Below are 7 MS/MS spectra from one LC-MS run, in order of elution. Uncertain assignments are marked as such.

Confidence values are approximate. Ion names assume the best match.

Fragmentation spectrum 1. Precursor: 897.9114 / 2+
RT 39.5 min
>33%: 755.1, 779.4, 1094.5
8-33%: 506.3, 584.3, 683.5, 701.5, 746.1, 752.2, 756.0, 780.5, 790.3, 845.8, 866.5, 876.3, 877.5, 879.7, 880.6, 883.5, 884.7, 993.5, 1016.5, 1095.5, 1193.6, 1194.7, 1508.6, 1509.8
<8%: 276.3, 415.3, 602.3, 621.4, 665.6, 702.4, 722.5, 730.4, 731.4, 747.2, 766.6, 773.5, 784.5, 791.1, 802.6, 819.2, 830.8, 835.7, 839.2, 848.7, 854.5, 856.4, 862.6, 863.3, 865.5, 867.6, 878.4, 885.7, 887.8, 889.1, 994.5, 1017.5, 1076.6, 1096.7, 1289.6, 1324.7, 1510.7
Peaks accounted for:
m/z 276.3: y2 +TR
m/z 506.3: y4 +TE
m/z 621.4: y5 +D
m/z 722.5: y6 +T
m/z 779.4: y7 +G
m/z 993.5: y9 +VD
m/z 1094.5: y10 +T
m/z 1193.6: y11 +V
m/z 1324.7: y12 +M
m/z 1508.6: y14 +PS
m/z 755.1: y14 2+
m/z 790.3: y15 2+ +A
m/z 602.3: b7
m/z 701.5: b8 +V
m/z 802.6: b9 +T
m/z 1016.5: b11 +VD
m/z 1289.6: b14 +GTD
m/z 876.3: y8-H2O
m/z 1076.6: y10-H2O
m/z 746.1: y14-H2O 2+
m/z 584.3: b7-H2O
m/z 683.5: b8-H2O
m/z 784.5: b9-H2O
m/z 883.5: b10-H2O
m/z 889.1: p-H2O 2+
m/z 702.4: b8 13C
m/z 780.5: y7 13C
m/z 877.5: y8-H2O 13C
m/z 884.7: b10-H2O 13C
m/z 994.5: y9 13C
m/z 1017.5: b11 13C
m/z 1095.5: y10 13C
m/z 1194.7: y11 13C
m/z 1509.8: y14 13C
Best candidate: TGGAPSMVTVDGTDTETR
Match confidence: 99%
Protein's organism: Mus musculus | Neutral mass: 1793.808 Da | Specificity: one end was not made by the enzyme

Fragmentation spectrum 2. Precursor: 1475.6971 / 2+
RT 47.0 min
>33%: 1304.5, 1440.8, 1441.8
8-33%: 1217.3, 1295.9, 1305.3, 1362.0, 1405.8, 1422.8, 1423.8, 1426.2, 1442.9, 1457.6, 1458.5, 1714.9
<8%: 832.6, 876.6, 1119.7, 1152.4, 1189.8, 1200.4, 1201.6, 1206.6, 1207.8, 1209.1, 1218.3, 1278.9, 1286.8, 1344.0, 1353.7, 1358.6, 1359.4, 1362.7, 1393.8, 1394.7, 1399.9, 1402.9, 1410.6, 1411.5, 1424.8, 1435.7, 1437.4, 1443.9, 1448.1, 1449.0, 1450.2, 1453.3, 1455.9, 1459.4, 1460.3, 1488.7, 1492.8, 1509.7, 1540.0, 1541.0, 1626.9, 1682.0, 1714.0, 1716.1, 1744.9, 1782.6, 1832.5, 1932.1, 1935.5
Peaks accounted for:
m/z 832.6: y8
m/z 1119.7: y11 +SSI
m/z 1206.6: y12 +S
m/z 1440.8: y14 +PH
m/z 1626.9: y16 +SV
m/z 1714.0: y17 +S
m/z 1932.1: y19 +SM
m/z 1217.3: y24 2+
m/z 1304.5: y26 2+ +SS
m/z 1362.0: y27 2+ +D
m/z 1410.6: b14
m/z 1509.7: b15 +V
m/z 1422.8: y14-H2O
m/z 1423.8: y14-NH3
m/z 1424.8: y14-NH3 13C
m/z 1441.8: y14 13C
Best candidate: NLDSSPETSSSMSSVPHSSSIANLQTASK at M+1
Match confidence: 98%
Protein's organism: Mus musculus | Neutral mass: 2949.380 Da (M+1 peak)

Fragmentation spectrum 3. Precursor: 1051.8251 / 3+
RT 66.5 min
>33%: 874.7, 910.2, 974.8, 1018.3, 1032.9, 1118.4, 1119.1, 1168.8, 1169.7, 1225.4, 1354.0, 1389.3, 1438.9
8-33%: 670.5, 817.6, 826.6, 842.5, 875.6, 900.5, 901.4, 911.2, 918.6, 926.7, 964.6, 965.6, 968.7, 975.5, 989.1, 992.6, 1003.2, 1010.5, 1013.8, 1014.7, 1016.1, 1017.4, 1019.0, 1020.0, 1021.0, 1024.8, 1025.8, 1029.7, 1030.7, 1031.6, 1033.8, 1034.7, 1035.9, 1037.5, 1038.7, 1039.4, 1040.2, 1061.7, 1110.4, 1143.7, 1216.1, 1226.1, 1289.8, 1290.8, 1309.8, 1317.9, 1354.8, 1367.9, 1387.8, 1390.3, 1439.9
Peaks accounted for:
m/z 670.5: y6
m/z 874.7: y16 2+
m/z 910.2: y17 2+ +A
m/z 974.8: y18 2+ +E
m/z 1225.4: y23 2+
m/z 1354.0: y25 2+ +QE
m/z 918.6: b8
m/z 1031.6: b9 +L
m/z 900.5: b8-H2O
m/z 1387.8: b13-H2O
m/z 826.6: y8 or y15 2+
m/z 1118.4: y21 2+ or b10
m/z 1438.9: b27-H2O 2+ or y27 2+
m/z 901.4: b8-H2O 13C
Best candidate: FEVAQELTLSSEAPQ[+0.9840]EADSFM[+15.9949]GVESGHIK
Match confidence: 70%
Close rivals: FEVAQELTLSSEAPQEADSFM[+15.9949]GVESGHIK at M+1 (prob. 15%)
Protein's organism: Mus musculus | Neutral mass: 3152.453 Da

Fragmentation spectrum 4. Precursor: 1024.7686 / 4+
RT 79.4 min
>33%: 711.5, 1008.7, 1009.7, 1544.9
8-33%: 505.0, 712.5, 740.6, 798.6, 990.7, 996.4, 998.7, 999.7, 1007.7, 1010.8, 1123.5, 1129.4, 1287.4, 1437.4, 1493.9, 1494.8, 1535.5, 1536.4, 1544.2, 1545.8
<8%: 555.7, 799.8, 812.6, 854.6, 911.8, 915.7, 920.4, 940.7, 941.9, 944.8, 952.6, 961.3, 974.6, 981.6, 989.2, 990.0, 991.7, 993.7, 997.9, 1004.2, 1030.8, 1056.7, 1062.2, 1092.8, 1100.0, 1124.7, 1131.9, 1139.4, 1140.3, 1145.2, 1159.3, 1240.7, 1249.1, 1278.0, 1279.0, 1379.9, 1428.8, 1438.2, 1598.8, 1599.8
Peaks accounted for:
m/z 711.5: y7
m/z 798.6: y8 +S
m/z 911.8: y9 +L
m/z 1008.7: y10 +P
m/z 505.0: y10 2+
m/z 555.7: y11 2+ +T
m/z 740.6: b7
m/z 940.7: b9 +AE
m/z 1428.8: b14
m/z 1598.8: b16 +LG
m/z 998.7: b20 2+
m/z 1379.9: b27 2+
m/z 1437.4: b28 2+ +D
m/z 1493.9: b29 2+ +L
m/z 1544.2: b30 2+ +T
m/z 990.7: y10-H2O
m/z 1092.8: y11-NH3
m/z 1535.5: b30-H2O 2+
m/z 712.5: y7 13C
m/z 799.8: y8 13C
m/z 1009.7: y10 13C
m/z 1599.8: b16 13C
Best candidate: FPPGLEVAEQSSGELGPGNEPAAHSLWDLTPLSPAPLASR at M+1
Match confidence: 85%
Protein's organism: Mus musculus | Neutral mass: 4095.045 Da (M+1 peak)

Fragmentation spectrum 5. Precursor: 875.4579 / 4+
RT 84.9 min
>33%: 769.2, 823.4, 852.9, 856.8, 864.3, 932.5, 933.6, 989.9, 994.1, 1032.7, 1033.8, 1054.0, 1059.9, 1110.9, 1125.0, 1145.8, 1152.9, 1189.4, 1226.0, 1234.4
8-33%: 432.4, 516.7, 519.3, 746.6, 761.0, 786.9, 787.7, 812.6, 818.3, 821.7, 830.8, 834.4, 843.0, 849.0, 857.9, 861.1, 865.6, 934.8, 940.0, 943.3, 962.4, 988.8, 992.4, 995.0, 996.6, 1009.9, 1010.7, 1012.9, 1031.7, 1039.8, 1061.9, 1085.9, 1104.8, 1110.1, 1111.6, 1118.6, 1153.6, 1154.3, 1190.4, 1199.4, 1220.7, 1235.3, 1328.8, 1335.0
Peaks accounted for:
m/z 432.4: y4
m/z 519.3: y5 +S
m/z 746.6: y7 +NI
m/z 932.5: y9 +GE
m/z 1031.7: y10 +V
m/z 1085.9: y21 2+
m/z 1110.1: y32 3+
m/z 1328.8: b13
m/z 1059.9: b21 2+
m/z 1152.9: b23 2+ +EG
m/z 1234.4: b24 2+ +Y
m/z 1009.9: b20 2+ or y29 3+
m/z 933.6: y9 13C
Best candidate: VADVSISEVTTLLGNVHSPVVEGYVGENISGEVK at M+1
Match confidence: 60%
Close rivals: VADVSISEVTTLLGN[+0.9840]VHSPVVEGYVGENISGEVK (prob. 15%); VADVSISEVTTLLGNVHSPVVEGYVGEN[+0.9840]ISGEVK (prob. 5%)
Protein's organism: Mus musculus | Neutral mass: 3497.802 Da (M+1 peak)

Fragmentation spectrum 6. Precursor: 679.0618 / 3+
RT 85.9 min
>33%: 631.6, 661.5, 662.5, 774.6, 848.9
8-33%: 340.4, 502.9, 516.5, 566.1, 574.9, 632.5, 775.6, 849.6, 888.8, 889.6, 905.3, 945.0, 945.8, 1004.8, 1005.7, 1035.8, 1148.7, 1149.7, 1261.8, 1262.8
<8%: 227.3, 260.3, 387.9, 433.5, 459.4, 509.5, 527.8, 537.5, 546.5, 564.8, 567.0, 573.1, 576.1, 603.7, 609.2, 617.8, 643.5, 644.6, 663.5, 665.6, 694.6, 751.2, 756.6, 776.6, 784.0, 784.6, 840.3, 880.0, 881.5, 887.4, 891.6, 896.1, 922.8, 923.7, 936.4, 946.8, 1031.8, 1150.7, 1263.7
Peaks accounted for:
m/z 260.3: y2 +LK
m/z 459.4: y4 +QA
m/z 661.5: y6 +N[+0.9840]S
m/z 774.6: y7 +L
m/z 387.9: y7 2+
m/z 1031.8: y10 +SGL
m/z 516.5: y10 2+
m/z 573.1: y11 2+ +I
m/z 848.9: y16 2+
m/z 905.3: y17 2+ +L
m/z 227.3: b2 +LL
m/z 340.4: b3 +L
m/z 891.6: b8
m/z 1004.8: b9 +I
m/z 502.9: b9 2+
m/z 1148.7: b11 +SG
m/z 574.9: b11 2+
m/z 1261.8: b12 +L
m/z 631.6: b12 2+
m/z 888.8: b17 2+
m/z 643.5: y6-H2O
m/z 756.6: y7-H2O
m/z 537.5: b10-H2O 2+
m/z 566.1: b11-H2O 2+
m/z 644.6: y6-H2O 13C
m/z 662.5: y6 13C
m/z 775.6: y7 13C
m/z 1149.7: b11 13C
m/z 1262.8: b12 13C
Best candidate: LLLPEDPLISGLLN[+0.9840]SQALK
Match confidence: 95%
Protein's organism: Mus musculus | Neutral mass: 2034.164 Da

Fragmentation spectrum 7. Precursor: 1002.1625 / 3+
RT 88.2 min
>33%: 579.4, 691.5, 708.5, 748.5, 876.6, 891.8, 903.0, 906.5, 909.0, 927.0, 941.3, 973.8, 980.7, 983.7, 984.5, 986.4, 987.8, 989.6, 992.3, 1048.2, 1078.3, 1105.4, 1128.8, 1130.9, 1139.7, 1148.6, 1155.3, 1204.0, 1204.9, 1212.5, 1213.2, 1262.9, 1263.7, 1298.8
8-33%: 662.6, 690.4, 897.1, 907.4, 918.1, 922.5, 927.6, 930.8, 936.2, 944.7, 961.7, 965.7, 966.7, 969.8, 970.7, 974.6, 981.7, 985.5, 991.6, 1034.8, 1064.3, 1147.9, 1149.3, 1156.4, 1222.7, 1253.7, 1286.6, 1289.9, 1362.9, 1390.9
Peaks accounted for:
m/z 691.5: y6
m/z 748.5: y7 +G
m/z 906.5: y9 +GT
m/z 1034.8: y10 +Q
m/z 909.0: y18 2+
m/z 1213.2: y24 2+
m/z 1262.9: y25 2+ +V
m/z 579.4: b5
m/z 708.5: b6 +E
m/z 876.6: b8 +PA
m/z 1286.6: b12
m/z 936.2: b18 2+
m/z 1078.3: b21 2+ +VQG
m/z 1128.8: b22 2+ +T
m/z 690.4: b6-H2O
m/z 907.4: y9 13C
Best candidate: TAC[+57.0215]FVEPAPDVVAVLDSVVQGTGPAC[+57.0215]ESK at M+1
Match confidence: 90%
Protein's organism: Mus musculus | Neutral mass: 3003.466 Da (M+1 peak)

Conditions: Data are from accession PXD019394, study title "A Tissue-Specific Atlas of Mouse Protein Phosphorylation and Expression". Organism(s): Mus musculus. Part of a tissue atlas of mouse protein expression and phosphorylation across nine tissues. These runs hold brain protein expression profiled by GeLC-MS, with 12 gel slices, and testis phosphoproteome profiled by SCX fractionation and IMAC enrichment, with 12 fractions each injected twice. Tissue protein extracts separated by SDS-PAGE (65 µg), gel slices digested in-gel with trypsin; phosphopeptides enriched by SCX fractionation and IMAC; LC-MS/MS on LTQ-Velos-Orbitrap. Proteolysis: trypsin. The peptide ions were fragmented by CID. Fragment masses are of low resolution, good to about 0.5 m/z.